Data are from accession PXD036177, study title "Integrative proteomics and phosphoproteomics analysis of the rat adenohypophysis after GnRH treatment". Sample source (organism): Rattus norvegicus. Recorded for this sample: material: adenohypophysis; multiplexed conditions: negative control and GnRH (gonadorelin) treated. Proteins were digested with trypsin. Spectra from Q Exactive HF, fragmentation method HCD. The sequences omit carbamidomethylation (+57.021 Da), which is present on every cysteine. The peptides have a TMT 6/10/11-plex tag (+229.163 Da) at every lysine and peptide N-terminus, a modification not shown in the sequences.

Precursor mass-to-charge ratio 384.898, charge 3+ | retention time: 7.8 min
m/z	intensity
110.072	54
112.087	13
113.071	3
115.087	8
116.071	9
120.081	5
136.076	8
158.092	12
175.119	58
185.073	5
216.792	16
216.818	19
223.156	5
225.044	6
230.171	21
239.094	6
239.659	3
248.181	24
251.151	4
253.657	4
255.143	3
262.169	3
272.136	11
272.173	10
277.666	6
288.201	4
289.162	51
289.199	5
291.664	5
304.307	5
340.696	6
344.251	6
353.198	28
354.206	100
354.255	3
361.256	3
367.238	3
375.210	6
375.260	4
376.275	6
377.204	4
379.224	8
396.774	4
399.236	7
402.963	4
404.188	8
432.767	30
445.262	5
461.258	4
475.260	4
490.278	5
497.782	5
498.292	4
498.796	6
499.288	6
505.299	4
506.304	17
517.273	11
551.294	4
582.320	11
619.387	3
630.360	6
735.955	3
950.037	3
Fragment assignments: y(1) +R = 175.119, y(2) +N = 289.162, y(3) +D = 404.188, y(4) +I = 517.273, y(5) +I = 630.360, b(2)++ +RH = 262.169, b(5)++ +IID = 432.767, y(1)-NH3 = 158.092, y(2)-NH3 = 272.136, y(6)-H2O++ = 375.210, b(2)-NH3 = 506.304, b(2)-NH3++ = 253.657, b(3)-NH3 = 619.387, precursor-NH3+++ = 379.224, imm H = 110.072, imm R-NH3 = 112.087, tag ion = 230.171
Potential peptides:
1) RHIIDNR: 0.95
Mods: only the fixed ones
Bonds covered: 5 of 6
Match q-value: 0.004
Observed mass: 1151.672 Da